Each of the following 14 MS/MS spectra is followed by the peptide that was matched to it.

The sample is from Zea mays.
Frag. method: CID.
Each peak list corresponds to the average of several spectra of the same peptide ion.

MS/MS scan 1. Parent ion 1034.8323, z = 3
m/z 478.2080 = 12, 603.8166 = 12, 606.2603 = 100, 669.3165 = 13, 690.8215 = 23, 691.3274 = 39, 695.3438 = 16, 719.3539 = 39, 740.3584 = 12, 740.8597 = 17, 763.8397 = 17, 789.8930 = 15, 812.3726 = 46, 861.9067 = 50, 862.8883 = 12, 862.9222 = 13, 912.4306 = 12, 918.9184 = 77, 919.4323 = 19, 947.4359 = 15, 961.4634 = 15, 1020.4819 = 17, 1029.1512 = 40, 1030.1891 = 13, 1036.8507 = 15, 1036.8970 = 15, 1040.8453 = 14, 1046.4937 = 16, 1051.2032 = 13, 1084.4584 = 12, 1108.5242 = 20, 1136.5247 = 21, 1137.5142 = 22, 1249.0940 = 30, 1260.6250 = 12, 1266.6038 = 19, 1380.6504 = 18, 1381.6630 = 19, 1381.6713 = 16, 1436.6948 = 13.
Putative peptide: KVIDSSGGYLEMEDVVNGTFELIQDESK
Confidence in the match: fairly high, 90%
Modifications: none; Elemental formula: C134H212N32O50S; Calculated monoisotopic mass: 3101.4751 Da; Backbone bonds with an ion: 10 of 27
Fragment matches:
m/z 478.2080 = 12 y4, 603.8166 = 12 ?, 606.2603 = 100 y5, 669.3165 = 13 ?, 690.8215 = 23 y12++, 691.3274 = 39 y12++ M+1, 695.3438 = 16 ?, 719.3539 = 39 y6, 740.3584 = 12 y13++, 740.8597 = 17 y13++ M+1, 763.8397 = 17 ?, 789.8930 = 15 y14++, 812.3726 = 46 b15++, 861.9067 = 50 b16++, 862.8883 = 12 ?, 862.9222 = 13 ?, 912.4306 = 12 ?, 918.9184 = 77 b17++, 919.4323 = 19 b17++ M+1, 947.4359 = 15 b18++, 961.4634 = 15 y8, 1020.4819 = 17 ?, 1029.1512 = 40 precursor-NH3+++, 1030.1891 = 13 ?, 1036.8507 = 15 ?, 1036.8970 = 15 ?, 1040.8453 = 14 ?, 1046.4937 = 16 ?, 1051.2032 = 13 ?, 1084.4584 = 12 ?, 1108.5242 = 20 y9, 1136.5247 = 21 ?, 1137.5142 = 22 ?, 1249.0940 = 30 b23++, 1260.6250 = 12 ?, 1266.6038 = 19 y11, 1380.6504 = 18 y12, 1381.6630 = 19 y12 M+1, 1381.6713 = 16 y12 M+1, 1436.6948 = 13 ?.

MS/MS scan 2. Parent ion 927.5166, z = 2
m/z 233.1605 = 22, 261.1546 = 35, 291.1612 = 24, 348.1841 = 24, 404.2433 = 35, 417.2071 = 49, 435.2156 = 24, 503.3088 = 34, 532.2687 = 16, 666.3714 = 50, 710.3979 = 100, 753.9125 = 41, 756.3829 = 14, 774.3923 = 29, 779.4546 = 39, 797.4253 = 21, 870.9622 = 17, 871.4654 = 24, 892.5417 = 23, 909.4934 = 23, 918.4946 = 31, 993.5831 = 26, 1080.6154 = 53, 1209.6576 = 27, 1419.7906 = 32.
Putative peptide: IFSSPLESTLLYVISGK
Confidence in the match: high, 99%
Modifications: none; Elemental formula: C87H140N18O26; Calculated monoisotopic mass: 1853.0186 Da; Backbone bonds with an ion: 14 of 16
Fragment matches:
m/z 233.1605 = 22 a2, 261.1546 = 35 b2, 291.1612 = 24 y3, 348.1841 = 24 b3, 404.2433 = 35 y4, 417.2071 = 49 b4-H2O, 435.2156 = 24 b4, 503.3088 = 34 y5, 532.2687 = 16 b5, 666.3714 = 50 y6, 710.3979 = 100 y13++, 753.9125 = 41 y14++, 756.3829 = 14 b7-H2O, 774.3923 = 29 b7, 779.4546 = 39 y7, 797.4253 = 21 y15++, 870.9622 = 17 y16++, 871.4654 = 24 y16++ M+1, 892.5417 = 23 y8, 909.4934 = 23 ?, 918.4946 = 31 precursor-H2O++, 993.5831 = 26 y9, 1080.6154 = 53 y10, 1209.6576 = 27 y11, 1419.7906 = 32 y13.

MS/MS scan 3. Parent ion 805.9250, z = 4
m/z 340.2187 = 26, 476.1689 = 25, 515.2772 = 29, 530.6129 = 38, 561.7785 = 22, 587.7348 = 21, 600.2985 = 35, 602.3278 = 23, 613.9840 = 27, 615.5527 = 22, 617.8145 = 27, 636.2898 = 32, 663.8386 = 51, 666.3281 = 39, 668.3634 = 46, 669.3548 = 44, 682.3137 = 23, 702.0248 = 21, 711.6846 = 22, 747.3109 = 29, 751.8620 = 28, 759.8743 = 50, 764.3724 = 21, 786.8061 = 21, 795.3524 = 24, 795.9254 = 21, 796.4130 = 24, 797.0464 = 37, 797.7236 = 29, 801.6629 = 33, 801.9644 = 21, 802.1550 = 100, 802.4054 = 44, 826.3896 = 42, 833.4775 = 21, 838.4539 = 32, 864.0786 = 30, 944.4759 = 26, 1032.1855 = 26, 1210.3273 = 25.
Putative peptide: KGTLDTRPDHIINQIHYEDAASLAVAIMK
Confidence in the match: fairly high, 90%
Modifications: none; Elemental formula: C141H230N40O44S; Calculated monoisotopic mass: 3219.6710 Da; Backbone bonds with an ion: 7 of 28
Fragment matches:
m/z 340.2187 = 26 ?, 476.1689 = 25 ?, 515.2772 = 29 b5, 530.6129 = 38 b14+++, 561.7785 = 22 ?, 587.7348 = 21 ?, 600.2985 = 35 ?, 602.3278 = 23 ?, 613.9840 = 27 b16+++, 615.5527 = 22 ?, 617.8145 = 27 b11++, 636.2898 = 32 ?, 663.8386 = 51 ?, 666.3281 = 39 ?, 668.3634 = 46 b17+++, 669.3548 = 44 ?, 682.3137 = 23 y13-H2O++, 702.0248 = 21 ?, 711.6846 = 22 ?, 747.3109 = 29 ?, 751.8620 = 28 ?, 759.8743 = 50 y14++, 764.3724 = 21 ?, 786.8061 = 21 ?, 795.3524 = 24 ?, 795.9254 = 21 ?, 796.4130 = 24 ?, 797.0464 = 37 b21+++, 797.7236 = 29 ?, 801.6629 = 33 precursor-NH3++++, 801.9644 = 21 ?, 802.1550 = 100 ?, 802.4054 = 44 ?, 826.3896 = 42 ?, 833.4775 = 21 ?, 838.4539 = 32 ?, 864.0786 = 30 ?, 944.4759 = 26 ?, 1032.1855 = 26 ?, 1210.3273 = 25 ?.

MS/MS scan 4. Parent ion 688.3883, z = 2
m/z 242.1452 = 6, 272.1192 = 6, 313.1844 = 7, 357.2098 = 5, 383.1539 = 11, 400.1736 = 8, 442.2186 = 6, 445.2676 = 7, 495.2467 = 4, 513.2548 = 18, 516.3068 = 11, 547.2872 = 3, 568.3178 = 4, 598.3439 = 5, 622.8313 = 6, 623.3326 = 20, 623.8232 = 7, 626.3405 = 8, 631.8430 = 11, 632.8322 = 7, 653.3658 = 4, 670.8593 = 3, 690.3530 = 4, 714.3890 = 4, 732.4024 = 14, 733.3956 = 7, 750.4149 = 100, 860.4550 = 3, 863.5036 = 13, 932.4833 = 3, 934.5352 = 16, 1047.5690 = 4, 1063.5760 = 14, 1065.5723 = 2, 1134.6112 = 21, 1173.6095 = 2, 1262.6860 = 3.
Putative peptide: IQAEAIPHALQGK
Confidence in the match: high, 99%
Modifications: none; Elemental formula: C61H102N18O18; Calculated monoisotopic mass: 1374.7619 Da; Backbone bonds with an ion: 9 of 12
Fragment matches:
m/z 242.1452 = 6 b2, 272.1192 = 6 internal AEA, 313.1844 = 7 b3, 357.2098 = 5 ?, 383.1539 = 11 ?, 400.1736 = 8 internal QAEA, 442.2186 = 6 b4, 445.2676 = 7 y4, 495.2467 = 4 b5-H2O, 513.2548 = 18 b5, 516.3068 = 11 y5, 547.2872 = 3 internal PHALQ, 568.3178 = 4 ?, 598.3439 = 5 a6, 622.8313 = 6 y12-H2O++, 623.3326 = 20 y12-NH3++, 623.8232 = 7 ?, 626.3405 = 8 b6, 631.8430 = 11 y12++, 632.8322 = 7 ?, 653.3658 = 4 y6, 670.8593 = 3 ?, 690.3530 = 4 ?, 714.3890 = 4 ?, 732.4024 = 14 ?, 733.3956 = 7 y7-NH3, 750.4149 = 100 y7, 860.4550 = 3 b8, 863.5036 = 13 y8, 932.4833 = 3 ?, 934.5352 = 16 y9, 1047.5690 = 4 ?, 1063.5760 = 14 y10, 1065.5723 = 2 ?, 1134.6112 = 21 y11, 1173.6095 = 2 ?, 1262.6860 = 3 y12.

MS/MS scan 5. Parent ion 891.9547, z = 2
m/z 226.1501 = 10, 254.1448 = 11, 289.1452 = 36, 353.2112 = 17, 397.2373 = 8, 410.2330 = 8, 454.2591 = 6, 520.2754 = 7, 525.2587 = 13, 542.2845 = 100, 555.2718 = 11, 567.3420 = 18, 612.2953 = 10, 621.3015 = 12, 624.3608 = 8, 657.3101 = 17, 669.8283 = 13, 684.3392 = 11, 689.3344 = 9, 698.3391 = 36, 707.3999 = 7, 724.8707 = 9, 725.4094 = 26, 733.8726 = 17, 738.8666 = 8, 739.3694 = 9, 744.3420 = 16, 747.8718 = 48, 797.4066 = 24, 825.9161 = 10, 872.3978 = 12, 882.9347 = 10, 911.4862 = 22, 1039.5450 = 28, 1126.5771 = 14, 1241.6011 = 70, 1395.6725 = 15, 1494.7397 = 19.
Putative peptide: IPSVGLGTWQSDPGVVGN
Confidence in the match: fairly high, 95%
Modifications: none; Elemental formula: C79H123N21O26; Calculated monoisotopic mass: 1781.8948 Da; Backbone bonds with an ion: 11 of 17
Fragment matches:
m/z 226.1501 = 10 ?, 254.1448 = 11 internal PGV, 289.1452 = 36 y3, 353.2112 = 17 internal PGVV, 397.2373 = 8 b4, 410.2330 = 8 internal PGVVG, 454.2591 = 6 b5, 520.2754 = 7 ?, 525.2587 = 13 y6-NH3, 542.2845 = 100 y6, 555.2718 = 11 ?, 567.3420 = 18 b6, 612.2953 = 10 ?, 621.3015 = 12 ?, 624.3608 = 8 b7, 657.3101 = 17 y7, 669.8283 = 13 ?, 684.3392 = 11 ?, 689.3344 = 9 ?, 698.3391 = 36 ?, 707.3999 = 7 b8-H2O, 724.8707 = 9 ?, 725.4094 = 26 b8, 733.8726 = 17 ?, 738.8666 = 8 ?, 739.3694 = 9 ?, 744.3420 = 16 y8, 747.8718 = 48 ?, 797.4066 = 24 ?, 825.9161 = 10 ?, 872.3978 = 12 y9, 882.9347 = 10 precursor-H2O++, 911.4862 = 22 b9, 1039.5450 = 28 b10, 1126.5771 = 14 b11, 1241.6011 = 70 b12, 1395.6725 = 15 b14, 1494.7397 = 19 b15.

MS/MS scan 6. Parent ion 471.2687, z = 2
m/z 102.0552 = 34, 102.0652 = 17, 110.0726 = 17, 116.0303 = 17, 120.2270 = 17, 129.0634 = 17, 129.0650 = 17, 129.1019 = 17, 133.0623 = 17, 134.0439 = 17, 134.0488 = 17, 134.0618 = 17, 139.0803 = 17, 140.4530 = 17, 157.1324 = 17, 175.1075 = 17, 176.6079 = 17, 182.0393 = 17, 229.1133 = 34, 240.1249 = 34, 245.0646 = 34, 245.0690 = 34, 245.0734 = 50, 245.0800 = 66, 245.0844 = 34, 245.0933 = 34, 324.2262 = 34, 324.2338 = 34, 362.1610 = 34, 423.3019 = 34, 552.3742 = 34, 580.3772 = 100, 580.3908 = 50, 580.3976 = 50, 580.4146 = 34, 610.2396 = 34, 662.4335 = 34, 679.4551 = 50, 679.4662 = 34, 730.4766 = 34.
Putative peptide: KQPLLVED
Confidence in the match: fairly high, 90%
Modifications: none; Elemental formula: C42H72N10O14; Calculated monoisotopic mass: 940.5229 Da; Backbone bonds with an ion: 3 of 7
Fragment matches:
m/z 102.0552 = 34 imm. E, 102.0652 = 17 ?, 110.0726 = 17 ?, 116.0303 = 17 y1-H2O, 120.2270 = 17 ?, 129.0634 = 17 ?, 129.0650 = 17 ?, 129.1019 = 17 ?, 133.0623 = 17 ?, 134.0439 = 17 y1, 134.0488 = 17 ?, 134.0618 = 17 ?, 139.0803 = 17 ?, 140.4530 = 17 ?, 157.1324 = 17 ?, 175.1075 = 17 ?, 176.6079 = 17 ?, 182.0393 = 17 ?, 229.1133 = 34 ?, 240.1249 = 34 b2-NH3, 245.0646 = 34 ?, 245.0690 = 34 ?, 245.0734 = 50 ?, 245.0800 = 66 y2-H2O, 245.0844 = 34 ?, 245.0933 = 34 ?, 324.2262 = 34 internal PLL, 324.2338 = 34 ?, 362.1610 = 34 y3, 423.3019 = 34 internal PLLV, 552.3742 = 34 ?, 580.3772 = 100 b5, 580.3908 = 50 ?, 580.3976 = 50 ?, 580.4146 = 34 ?, 610.2396 = 34 ?, 662.4335 = 34 b6-NH3, 679.4551 = 50 b6, 679.4662 = 34 ?, 730.4766 = 34 ?.

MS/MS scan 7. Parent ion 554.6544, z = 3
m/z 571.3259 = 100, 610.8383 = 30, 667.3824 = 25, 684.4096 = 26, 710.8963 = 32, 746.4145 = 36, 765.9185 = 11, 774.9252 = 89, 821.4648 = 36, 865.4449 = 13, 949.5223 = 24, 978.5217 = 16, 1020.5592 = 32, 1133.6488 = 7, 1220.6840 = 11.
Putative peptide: IGASLSIAQHIPWLR
Confidence in the match: high, 99%
Modifications: none; Elemental formula: C77H124N22O19; Calculated monoisotopic mass: 1660.9413 Da; Backbone bonds with an ion: 11 of 14
Fragment matches:
m/z 571.3259 = 100 y4, 610.8383 = 30 y10++, 667.3824 = 25 y11++, 684.4096 = 26 y5, 710.8963 = 32 y12++, 746.4145 = 36 y13++, 765.9185 = 11 y14-H2O++, 774.9252 = 89 y14++, 821.4648 = 36 y6, 865.4449 = 13 ?, 949.5223 = 24 y7, 978.5217 = 16 b10, 1020.5592 = 32 y8, 1133.6488 = 7 y9, 1220.6840 = 11 ?.

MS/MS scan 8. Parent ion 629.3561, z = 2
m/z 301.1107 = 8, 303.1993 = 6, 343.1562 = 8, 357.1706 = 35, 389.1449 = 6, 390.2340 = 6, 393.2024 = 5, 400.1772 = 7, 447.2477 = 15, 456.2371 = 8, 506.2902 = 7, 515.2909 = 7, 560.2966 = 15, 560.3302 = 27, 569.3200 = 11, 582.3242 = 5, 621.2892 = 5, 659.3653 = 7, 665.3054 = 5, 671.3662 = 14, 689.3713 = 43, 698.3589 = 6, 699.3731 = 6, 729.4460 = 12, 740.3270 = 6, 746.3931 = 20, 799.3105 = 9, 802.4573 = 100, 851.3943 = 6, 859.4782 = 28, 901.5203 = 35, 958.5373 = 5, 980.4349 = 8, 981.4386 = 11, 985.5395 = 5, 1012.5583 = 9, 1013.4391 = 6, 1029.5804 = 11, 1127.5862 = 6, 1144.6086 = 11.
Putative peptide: IDQVLEIGSVGK
Confidence in the match: high, 99%
Modifications: none; Elemental formula: C55H96N14O19; Calculated monoisotopic mass: 1256.6976 Da; Backbone bonds with an ion: 9 of 11
Fragment matches:
m/z 301.1107 = 8 ?, 303.1993 = 6 y3, 343.1562 = 8 internal DQV, 357.1706 = 35 b3, 389.1449 = 6 ?, 390.2340 = 6 y4, 393.2024 = 5 ?, 400.1772 = 7 ?, 447.2477 = 15 y5, 456.2371 = 8 b4, 506.2902 = 7 y10-H2O++, 515.2909 = 7 y10++, 560.2966 = 15 ?, 560.3302 = 27 y6, 569.3200 = 11 b5, 582.3242 = 5 ?, 621.2892 = 5 ?, 659.3653 = 7 ?, 665.3054 = 5 ?, 671.3662 = 14 y7-H2O, 689.3713 = 43 y7, 698.3589 = 6 b6, 699.3731 = 6 b6 M+1, 729.4460 = 12 ?, 740.3270 = 6 ?, 746.3931 = 20 ?, 799.3105 = 9 ?, 802.4573 = 100 y8, 851.3943 = 6 ?, 859.4782 = 28 ?, 901.5203 = 35 y9, 958.5373 = 5 ?, 980.4349 = 8 ?, 981.4386 = 11 ?, 985.5395 = 5 ?, 1012.5583 = 9 y10-NH3, 1013.4391 = 6 ?, 1029.5804 = 11 y10, 1127.5862 = 6 y11-NH3, 1144.6086 = 11 y11.

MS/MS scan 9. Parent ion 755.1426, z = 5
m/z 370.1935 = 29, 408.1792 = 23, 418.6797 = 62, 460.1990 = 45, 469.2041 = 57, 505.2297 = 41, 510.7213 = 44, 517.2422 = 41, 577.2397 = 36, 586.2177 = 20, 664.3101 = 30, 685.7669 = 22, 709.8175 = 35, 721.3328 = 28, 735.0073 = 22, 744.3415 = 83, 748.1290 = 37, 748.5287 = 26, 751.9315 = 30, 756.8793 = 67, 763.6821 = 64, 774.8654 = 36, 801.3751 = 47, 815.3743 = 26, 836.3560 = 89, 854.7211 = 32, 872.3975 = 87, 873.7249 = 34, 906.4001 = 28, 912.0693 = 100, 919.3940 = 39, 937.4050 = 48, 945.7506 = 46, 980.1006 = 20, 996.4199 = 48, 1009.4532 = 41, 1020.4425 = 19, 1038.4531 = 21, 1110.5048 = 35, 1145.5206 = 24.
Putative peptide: HLHEFGDTTN[Deamidated]GC[Carbamidomethyl]ISTGPHFNPNNLTHGAPEDEVR
Confidence in the match: fairly high, 85%
Modifications: deamidation on N10 and carbamidomethylation on C12; Elemental formula: C160H235N49O56S; Calculated monoisotopic mass: 3770.6768 Da; Backbone bonds with an ion: 16 of 33
Fragment matches:
m/z 370.1935 = 29 b3-H2O, 408.1792 = 23 ?, 418.6797 = 62 b7++, 460.1990 = 45 b8-H2O++, 469.2041 = 57 b8++, 505.2297 = 41 y9++, 510.7213 = 44 b9-H2O++, 517.2422 = 41 b4, 577.2397 = 36 b10++, 586.2177 = 20 ?, 664.3101 = 30 b5, 685.7669 = 22 b12++, 709.8175 = 35 ?, 721.3328 = 28 b6, 735.0073 = 22 ?, 744.3415 = 83 y6, 748.1290 = 37 ?, 748.5287 = 26 ?, 751.9315 = 30 ?, 756.8793 = 67 ?, 763.6821 = 64 y21+++, 774.8654 = 36 y14++, 801.3751 = 47 y22+++, 815.3743 = 26 y7, 836.3560 = 89 b7, 854.7211 = 32 y23+++, 872.3975 = 87 y8, 873.7249 = 34 y24+++, 906.4001 = 28 ?, 912.0693 = 100 y25+++, 919.3940 = 39 b8-H2O, 937.4050 = 48 b8, 945.7506 = 46 y26+++, 980.1006 = 20 ?, 996.4199 = 48 ?, 1009.4532 = 41 y9, 1020.4425 = 19 b9-H2O, 1038.4531 = 21 b9, 1110.5048 = 35 y10, 1145.5206 = 24 ?.

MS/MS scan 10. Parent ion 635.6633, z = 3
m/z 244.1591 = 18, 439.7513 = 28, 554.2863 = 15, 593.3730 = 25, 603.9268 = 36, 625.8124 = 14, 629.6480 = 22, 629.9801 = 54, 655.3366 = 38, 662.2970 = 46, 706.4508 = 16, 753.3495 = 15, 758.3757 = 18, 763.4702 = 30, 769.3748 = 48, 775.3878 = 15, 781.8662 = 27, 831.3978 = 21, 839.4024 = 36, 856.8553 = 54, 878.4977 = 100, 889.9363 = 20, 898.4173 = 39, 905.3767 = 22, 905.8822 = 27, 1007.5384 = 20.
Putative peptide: KVYYTNEEN[Deamidated]GLLHVPK
Confidence in the match: high, 99%
Modifications: deamidation on N9; Elemental formula: C87H133N21O27; Calculated monoisotopic mass: 1903.9680 Da; Backbone bonds with an ion: 11 of 15
Fragment matches:
m/z 244.1591 = 18 y2, 439.7513 = 28 y8++, 554.2863 = 15 b4, 593.3730 = 25 y5, 603.9268 = 36 ?, 625.8124 = 14 y11++, 629.6480 = 22 precursor-H2O+++, 629.9801 = 54 precursor-NH3+++, 655.3366 = 38 b5, 662.2970 = 46 ?, 706.4508 = 16 y6, 753.3495 = 15 ?, 758.3757 = 18 ?, 763.4702 = 30 y7, 769.3748 = 48 b6, 775.3878 = 15 ?, 781.8662 = 27 b13++, 831.3978 = 21 b14++, 839.4024 = 36 y14++, 856.8553 = 54 ?, 878.4977 = 100 y8, 889.9363 = 20 ?, 898.4173 = 39 b7, 905.3767 = 22 ?, 905.8822 = 27 ?, 1007.5384 = 20 y9.

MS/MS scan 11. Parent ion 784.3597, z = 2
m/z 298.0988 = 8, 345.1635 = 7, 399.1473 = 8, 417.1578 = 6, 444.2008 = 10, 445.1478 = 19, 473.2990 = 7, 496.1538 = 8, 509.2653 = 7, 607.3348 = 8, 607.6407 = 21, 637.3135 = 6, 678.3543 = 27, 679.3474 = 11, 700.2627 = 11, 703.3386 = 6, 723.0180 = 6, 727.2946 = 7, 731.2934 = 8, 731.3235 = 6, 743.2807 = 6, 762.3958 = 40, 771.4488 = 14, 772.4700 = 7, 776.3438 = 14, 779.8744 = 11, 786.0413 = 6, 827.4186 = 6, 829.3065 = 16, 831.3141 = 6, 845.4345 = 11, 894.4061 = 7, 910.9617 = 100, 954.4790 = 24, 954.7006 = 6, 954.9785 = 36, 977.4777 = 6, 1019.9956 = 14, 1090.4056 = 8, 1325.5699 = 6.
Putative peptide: KDAEETGDDEFLAK
Confidence in the match: fairly high, 90%
Modifications: none; Elemental formula: C66H102N16O28; Calculated monoisotopic mass: 1566.7049 Da; Backbone bonds with an ion: 4 of 13
Fragment matches:
m/z 298.0988 = 8 ?, 345.1635 = 7 ?, 399.1473 = 8 ?, 417.1578 = 6 ?, 444.2008 = 10 b4, 445.1478 = 19 ?, 473.2990 = 7 ?, 496.1538 = 8 ?, 509.2653 = 7 ?, 607.3348 = 8 y5, 607.6407 = 21 ?, 637.3135 = 6 ?, 678.3543 = 27 ?, 679.3474 = 11 ?, 700.2627 = 11 ?, 703.3386 = 6 ?, 723.0180 = 6 ?, 727.2946 = 7 ?, 731.2934 = 8 ?, 731.3235 = 6 ?, 743.2807 = 6 ?, 762.3958 = 40 ?, 771.4488 = 14 ?, 772.4700 = 7 ?, 776.3438 = 14 ?, 779.8744 = 11 ?, 786.0413 = 6 ?, 827.4186 = 6 ?, 829.3065 = 16 b8-NH3, 831.3141 = 6 ?, 845.4345 = 11 ?, 894.4061 = 7 y8, 910.9617 = 100 ?, 954.4790 = 24 ?, 954.7006 = 6 ?, 954.9785 = 36 ?, 977.4777 = 6 ?, 1019.9956 = 14 ?, 1090.4056 = 8 b10, 1325.5699 = 6 ?.

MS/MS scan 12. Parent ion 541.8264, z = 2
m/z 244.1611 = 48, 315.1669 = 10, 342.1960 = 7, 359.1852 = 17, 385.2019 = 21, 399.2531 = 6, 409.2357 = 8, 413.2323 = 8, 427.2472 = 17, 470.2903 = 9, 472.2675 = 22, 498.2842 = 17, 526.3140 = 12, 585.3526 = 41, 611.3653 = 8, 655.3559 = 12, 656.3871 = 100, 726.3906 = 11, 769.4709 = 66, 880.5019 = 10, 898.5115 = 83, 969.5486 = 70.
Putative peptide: LAELALLDPK
Confidence in the match: high, 99%
Modifications: none; Elemental formula: C50H87N11O15; Calculated monoisotopic mass: 1081.6383 Da; Backbone bonds with an ion: 8 of 9
Fragment matches:
m/z 244.1611 = 48 y2, 315.1669 = 10 ?, 342.1960 = 7 internal LLD, 359.1852 = 17 y3, 385.2019 = 21 internal AELA, 399.2531 = 6 a4, 409.2357 = 8 b4-H2O, 413.2323 = 8 internal ALLD, 427.2472 = 17 b4, 470.2903 = 9 a5, 472.2675 = 22 y4, 498.2842 = 17 b5, 526.3140 = 12 ?, 585.3526 = 41 y5, 611.3653 = 8 b6, 655.3559 = 12 ?, 656.3871 = 100 y6, 726.3906 = 11 ?, 769.4709 = 66 y7, 880.5019 = 10 y8-H2O, 898.5115 = 83 y8, 969.5486 = 70 y9.

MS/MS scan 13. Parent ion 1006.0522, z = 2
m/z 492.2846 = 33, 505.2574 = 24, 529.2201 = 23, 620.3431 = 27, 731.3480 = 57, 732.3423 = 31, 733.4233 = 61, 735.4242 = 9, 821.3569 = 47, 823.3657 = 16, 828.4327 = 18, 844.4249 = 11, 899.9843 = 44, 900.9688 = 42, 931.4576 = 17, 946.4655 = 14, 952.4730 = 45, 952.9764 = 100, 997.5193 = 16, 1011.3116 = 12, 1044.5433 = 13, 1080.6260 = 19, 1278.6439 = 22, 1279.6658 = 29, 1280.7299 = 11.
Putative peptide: IVHAAQLPHLSIPETEAGK
Confidence in the match: high, 99%
Modifications: none; Elemental formula: C90H147N25O27; Calculated monoisotopic mass: 2010.0898 Da; Backbone bonds with an ion: 8 of 18
Fragment matches:
m/z 492.2846 = 33 b5, 505.2574 = 24 y5, 529.2201 = 23 ?, 620.3431 = 27 b6, 731.3480 = 57 y7, 732.3423 = 31 y7 M+1, 733.4233 = 61 b7, 735.4242 = 9 ?, 821.3569 = 47 ?, 823.3657 = 16 ?, 828.4327 = 18 ?, 844.4249 = 11 y8, 899.9843 = 44 ?, 900.9688 = 42 ?, 931.4576 = 17 y9, 946.4655 = 14 ?, 952.4730 = 45 ?, 952.9764 = 100 ?, 997.5193 = 16 precursor-NH3++, 1011.3116 = 12 ?, 1044.5433 = 13 y10, 1080.6260 = 19 b10, 1278.6439 = 22 y12, 1279.6658 = 29 y12 M+1, 1280.7299 = 11 b12.

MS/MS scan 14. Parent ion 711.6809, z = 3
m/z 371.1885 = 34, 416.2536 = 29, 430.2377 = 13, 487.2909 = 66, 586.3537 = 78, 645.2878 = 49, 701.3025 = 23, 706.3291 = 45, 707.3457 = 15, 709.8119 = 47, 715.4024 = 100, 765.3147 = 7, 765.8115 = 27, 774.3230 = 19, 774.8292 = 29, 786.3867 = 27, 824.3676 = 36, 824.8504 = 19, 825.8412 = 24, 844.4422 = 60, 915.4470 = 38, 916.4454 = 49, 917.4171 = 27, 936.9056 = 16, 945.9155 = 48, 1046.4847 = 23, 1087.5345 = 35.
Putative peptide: KPGFAGDLEMNEEEVAALGR
Confidence in the match: fairly high, 90%
Modifications: none; Elemental formula: C91H145N25O32S; Calculated monoisotopic mass: 2132.0208 Da; Backbone bonds with an ion: 9 of 19
Fragment matches:
m/z 371.1885 = 34 internal EVAA, 416.2536 = 29 y4, 430.2377 = 13 b4, 487.2909 = 66 y5, 586.3537 = 78 y6, 645.2878 = 49 b12++, 701.3025 = 23 b13-NH3++, 706.3291 = 45 ?, 707.3457 = 15 ?, 709.8119 = 47 b13++, 715.4024 = 100 y7, 765.3147 = 7 b14-H2O++, 765.8115 = 27 b14-NH3++, 774.3230 = 19 b14++, 774.8292 = 29 b14++ M+1, 786.3867 = 27 b8, 824.3676 = 36 ?, 824.8504 = 19 ?, 825.8412 = 24 ?, 844.4422 = 60 y8, 915.4470 = 38 b9, 916.4454 = 49 ?, 917.4171 = 27 y17-NH3++, 936.9056 = 16 ?, 945.9155 = 48 y18-NH3++, 1046.4847 = 23 b10, 1087.5345 = 35 y10.